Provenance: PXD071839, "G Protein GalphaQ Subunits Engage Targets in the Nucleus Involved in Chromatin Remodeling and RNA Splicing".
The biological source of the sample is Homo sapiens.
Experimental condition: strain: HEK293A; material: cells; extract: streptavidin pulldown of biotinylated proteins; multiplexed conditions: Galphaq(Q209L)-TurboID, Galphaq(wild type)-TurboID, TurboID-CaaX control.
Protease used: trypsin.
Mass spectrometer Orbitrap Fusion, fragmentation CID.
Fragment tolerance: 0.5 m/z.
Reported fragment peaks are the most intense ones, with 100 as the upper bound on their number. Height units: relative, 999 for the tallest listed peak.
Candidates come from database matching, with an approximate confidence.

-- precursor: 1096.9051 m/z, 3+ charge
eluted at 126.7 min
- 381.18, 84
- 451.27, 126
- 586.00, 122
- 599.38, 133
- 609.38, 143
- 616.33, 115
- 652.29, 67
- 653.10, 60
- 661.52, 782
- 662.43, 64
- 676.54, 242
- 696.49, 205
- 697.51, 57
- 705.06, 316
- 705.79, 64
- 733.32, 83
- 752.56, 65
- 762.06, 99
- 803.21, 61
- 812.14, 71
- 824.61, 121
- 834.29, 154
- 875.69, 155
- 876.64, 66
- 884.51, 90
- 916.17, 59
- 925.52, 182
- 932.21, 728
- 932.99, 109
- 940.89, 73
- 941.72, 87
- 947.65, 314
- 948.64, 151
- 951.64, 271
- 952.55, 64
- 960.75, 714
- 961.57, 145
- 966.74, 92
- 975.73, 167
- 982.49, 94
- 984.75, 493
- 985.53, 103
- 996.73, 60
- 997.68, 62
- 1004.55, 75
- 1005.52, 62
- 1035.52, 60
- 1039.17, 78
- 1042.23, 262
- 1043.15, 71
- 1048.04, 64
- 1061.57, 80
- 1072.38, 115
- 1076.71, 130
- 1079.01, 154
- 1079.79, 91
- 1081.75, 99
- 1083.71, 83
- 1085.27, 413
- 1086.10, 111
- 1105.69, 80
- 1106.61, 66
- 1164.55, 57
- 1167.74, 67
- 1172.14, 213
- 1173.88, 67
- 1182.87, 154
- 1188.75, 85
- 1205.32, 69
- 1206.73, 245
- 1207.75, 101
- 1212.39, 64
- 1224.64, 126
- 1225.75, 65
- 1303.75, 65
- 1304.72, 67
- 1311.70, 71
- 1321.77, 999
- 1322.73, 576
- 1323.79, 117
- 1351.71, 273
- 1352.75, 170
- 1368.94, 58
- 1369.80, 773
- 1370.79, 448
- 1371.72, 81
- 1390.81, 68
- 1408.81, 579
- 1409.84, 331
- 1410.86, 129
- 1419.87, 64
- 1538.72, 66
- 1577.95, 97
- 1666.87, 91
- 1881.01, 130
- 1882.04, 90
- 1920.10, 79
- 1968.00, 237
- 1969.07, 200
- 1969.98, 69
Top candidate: [TMTpro]-GELETLGTTYPAETLSPGGNATQSGTK[TMTpro]
P(correct): 99%
PTMs: a TMTpro tag on the N-terminus and a TMTpro tag on K27; Chemical formula: C129[13C]14H232N32[15N]4O51; Calculated mass: 3287.7018 Da; Precursor mass error: -2.5 ppm; Share of listed intensity explained: 72%; Bond coverage: 18 of 26; From protein: Bridge-like lipid transfer protein family member 1 (BLTP1, Q2LD37); Residues: 4082-4108; Protein's organism: Homo sapiens
Annotated peaks: 451.27 y1; 609.38 y3; 661.52 y11++; 696.49 y4; 697.51 y4 isotope; 705.06 y12++; 733.32 b4; 752.56 y13-H2O++; 812.14 y14++; 824.61 y5; 834.29 b13++; 875.69 b14-H2O++; 884.51 b14++; 925.52 y6; 932.21 b15-H2O++; 947.65 b6; 948.64 b6 isotope; 951.64 y17-H2O++; 960.75 y17++; 975.73 b16-H2O++; 984.75 b16++; 996.73 y7; 1004.55 b7; 1042.23 y18++; 1061.57 b18++; 1083.71 y19-H2O++; 1105.69 b8; 1106.61 b8 isotope; 1167.74 y9; 1173.88 b21-H2O++; 1182.87 b21++; 1188.75 b9-H2O; 1206.73 b9; 1207.75 b9 isotope; 1224.64 y10; 1225.75 y10 isotope; 1303.75 y11-H2O; 1304.72 y11-NH3; 1321.77 y11; 1322.73 y11 isotope; 1351.71 b10-H2O; 1352.75 b10-H2O isotope; 1369.80 b10; 1370.79 b10 isotope; 1408.81 y12; 1409.84 y12 isotope; 1419.87 b26++; 1666.87 b13; 1881.01 b15; 1882.04 b15 isotope; 1920.10 y17; 1968.00 b16; 1969.07 b16 isotope